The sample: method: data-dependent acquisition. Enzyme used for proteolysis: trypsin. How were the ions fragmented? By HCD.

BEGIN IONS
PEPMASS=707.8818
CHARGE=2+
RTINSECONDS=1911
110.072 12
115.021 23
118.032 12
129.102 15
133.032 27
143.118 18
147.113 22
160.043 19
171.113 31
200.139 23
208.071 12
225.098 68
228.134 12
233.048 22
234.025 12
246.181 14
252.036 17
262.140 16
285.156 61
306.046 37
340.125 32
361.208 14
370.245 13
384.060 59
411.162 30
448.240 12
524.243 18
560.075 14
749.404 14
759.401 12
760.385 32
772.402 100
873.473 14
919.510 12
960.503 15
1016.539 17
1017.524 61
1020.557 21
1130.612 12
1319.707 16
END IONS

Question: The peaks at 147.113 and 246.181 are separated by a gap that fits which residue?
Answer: The residue matching the gap of 99.068 is valine (V), residue mass 99.068.

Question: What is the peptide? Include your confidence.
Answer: VANLGSLGDQVN(+0.98)VK 98%

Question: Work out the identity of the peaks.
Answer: 129.102: y1-18; 143.118: a2; 147.113: y1; 171.113: b2; 246.181: y2; 285.156: b3; 361.208: y3; 760.385: y7; 873.473: y8; 960.503: y9; 1017.524: y10; 1130.612: y11